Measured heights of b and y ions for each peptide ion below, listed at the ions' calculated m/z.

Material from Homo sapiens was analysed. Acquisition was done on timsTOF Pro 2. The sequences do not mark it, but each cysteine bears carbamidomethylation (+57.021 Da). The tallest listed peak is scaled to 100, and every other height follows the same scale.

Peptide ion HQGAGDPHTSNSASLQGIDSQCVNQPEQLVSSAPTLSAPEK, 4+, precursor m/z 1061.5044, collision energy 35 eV
373.2082(66) <y3>
421.7346(75) <y8 2+>
444.2453(24) <y4>
531.2773(31) <y5>
544.2852(80) <y11 2+>
566.2318(53) <b6>
644.3614(100) <y6>
730.8293(69) <b15 2+>
842.4618(77) <y8>
879.9113(39) <b18 2+>
913.4989(39) <y9>
937.4248(49) <b19 2+>
1000.5309(44) <y10>
1044.9701(48) <b21 2+>
1087.5630(57) <y11>
1124.9855(32) <b22 2+>
1174.5197(36) <b23 2+>
1186.6313(53) <y12>
1231.5411(41) <b24 2+>
1295.5704(86) <b25 2+>
1299.7155(23) <y13>
1578.7236(88) <b30 2+>

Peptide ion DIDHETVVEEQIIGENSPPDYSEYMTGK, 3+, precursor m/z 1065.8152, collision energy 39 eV
436.2224(55) <y4>
644.2817(60) <y11 2+>
648.2911(82) <b11 2+>
704.8332(96) <b12 2+>
761.3752(43) <b13 2+>
810.3629(57) <b7>
815.3604(34) <y7>
894.3932(77) <y16 2+>
909.4312(60) <b8>
911.4287(57) <b16 2+>
950.9353(58) <y17 2+>
954.9447(70) <b17 2+>
1038.4739(22) <b9>
1079.4858(45) <y19 2+>
1287.5562(100) <y11>
1293.5995(27) <y23 2+>
1295.5750(12) <b11>
1374.5883(34) <y12>
1408.6591(33) <b12>
1426.6501(31) <y25 2+>
1488.6311(35) <y13>

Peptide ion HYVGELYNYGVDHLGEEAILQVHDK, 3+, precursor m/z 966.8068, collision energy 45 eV
301.1295(44) <b2>
399.1987(88) <y3>
488.7298(81) <b8 2+>
626.3256(39) <y5>
676.3644(93) <y12 2+>
739.4097(76) <y6>
774.3493(99) <b13 2+>
830.8914(77) <b14 2+>
852.4938(49) <y7>
859.4021(100) <b15 2+>
1052.5735(85) <y9>
1137.0472(59) <b20 2+>
1238.6376(34) <y11>
1295.6055(41) <b11>
1299.6454(38) <y23 2+>

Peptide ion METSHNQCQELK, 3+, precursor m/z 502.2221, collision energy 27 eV
528.7482(75) <y8 2+>
572.2642(55) <y9 2+>
622.7880(82) <y10 2+>
677.3287(44) <y5>
687.3093(82) <y11 2+>
805.3873(56) <y6>
828.3305(34) <b7>
919.4302(100) <y7>
988.3611(35) <b8>
1116.4197(15) <b9>

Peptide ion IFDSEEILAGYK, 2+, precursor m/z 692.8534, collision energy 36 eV
261.1598(15) <b2>
310.1761(15) <y2>
367.1976(25) <y3>
376.1867(29) <b3>
438.2347(100) <y4>
463.2187(21) <b4>
551.3188(77) <y5>
592.2613(23) <b5>
664.4028(29) <y6>
721.3039(24) <b6>
793.4454(61) <y7>
834.3880(20) <b7>
922.4880(52) <y8>
1009.5201(23) <y9>
1018.5092(15) <b9>
1124.5470(77) <y10>
1271.6154(35) <y11>

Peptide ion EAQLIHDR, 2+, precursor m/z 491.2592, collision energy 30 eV
290.1459(40) <y2>
427.2048(57) <y3>
540.2889(100) <y4>
555.3137(47) <b5>
653.3729(36) <y5>
781.4315(58) <y6>
807.3995(26) <b7>
852.4686(9) <y7>

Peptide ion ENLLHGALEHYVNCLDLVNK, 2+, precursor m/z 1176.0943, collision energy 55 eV
357.1768(82) <b3>
473.3082(100) <y4>
701.4192(54) <y6>
975.4928(18) <y8>
1376.6957(17) <b12>

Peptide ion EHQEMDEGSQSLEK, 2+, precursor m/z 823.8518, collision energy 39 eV
267.1088(68) <b2>
276.1554(100) <y2>
395.1674(46) <b3>
524.2100(36) <b4>
655.2504(50) <b5>
748.3835(73) <y7>
770.2774(9) <b6>
877.4261(28) <y8>
992.4531(47) <y9>
1123.4935(26) <y10>
1171.4320(98) <b10>
1252.5361(53) <y11>
1380.5947(45) <y12>

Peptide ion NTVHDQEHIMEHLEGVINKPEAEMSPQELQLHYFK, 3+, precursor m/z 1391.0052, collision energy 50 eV
594.3035(44) <y4>
707.3875(51) <y5>
824.3533(100) <b7>
1113.0420(55) <b19 2+>
1151.5804(66) <y19 2+>
1391.6498(99) <b24 2+>

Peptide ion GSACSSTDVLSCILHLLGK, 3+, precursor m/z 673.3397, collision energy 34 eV
430.3024(100) <y4>
567.3613(77) <y5>
577.3417(57) <y10 2+>
651.2403(65) <b7>
793.5294(41) <y7>
821.9453(94) <y15 2+>
953.5601(34) <y8>
1153.6761(23) <y10>
1555.8512(38) <y14>

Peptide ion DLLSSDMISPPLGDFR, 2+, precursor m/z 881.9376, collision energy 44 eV
494.2358(36) <y4>
631.2933(36) <b6>
704.3726(100) <y6>
762.3338(16) <b7>
801.4254(33) <y7>
875.4179(41) <b8>
888.4574(27) <y8>
1001.5414(32) <y9>
1132.5819(25) <y10>
1247.6089(11) <y11>
1334.6409(22) <y12>
1421.6730(24) <y13>

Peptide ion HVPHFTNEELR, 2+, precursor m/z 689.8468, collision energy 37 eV
237.1346(76) <b2>
288.2030(66) <y2>
471.2463(76) <b4>
660.3311(7) <y5>
761.3788(65) <y6>
833.4053(21) <b7>
908.4472(64) <y7>
962.4479(7) <b8>
1045.5061(34) <y8>
1091.4905(28) <b9>
1142.5588(100) <y9>

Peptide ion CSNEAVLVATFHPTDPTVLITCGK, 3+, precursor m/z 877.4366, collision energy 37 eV
491.1555(100) <b4>
562.1926(80) <b5>
661.2610(40) <b6>
665.3165(11) <b12 2+>
691.3807(42) <y6>
774.3451(40) <b7>
821.8801(42) <b15 2+>
843.9296(60) <y15 2+>
873.4135(50) <b8>
879.4482(53) <y16 2+>
928.9824(29) <y17 2+>
944.4506(32) <b9>
985.5244(56) <y18 2+>
988.5496(25) <y9>
1035.0586(50) <y19 2+>
1070.5771(56) <y20 2+>
1192.1200(48) <y22 2+>

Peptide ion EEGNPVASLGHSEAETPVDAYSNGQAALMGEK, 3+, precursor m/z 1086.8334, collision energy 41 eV
333.1768(40) <y3>
430.1569(41) <b4>
577.3014(78) <y5>
648.3385(47) <y6>
697.3151(24) <b7>
719.3756(82) <y7>
825.8932(46) <y16 2+>
847.4342(30) <y8>
902.9210(47) <b18 2+>
904.4557(44) <y9>
940.9384(59) <y18 2+>
954.4527(38) <b10>
960.4345(53) <b19 2+>
995.9531(56) <b20 2+>
1018.4986(47) <y10>
1077.4847(100) <b21 2+>
1105.5306(33) <y11>
1121.0007(50) <b22 2+>
1178.5437(39) <b12>
1268.5940(49) <y12>
1281.5925(69) <y25 2+>
1415.1716(56) <y28 2+>
1472.1931(24) <y29 2+>
1507.6659(36) <b15>
1608.7136(28) <b16>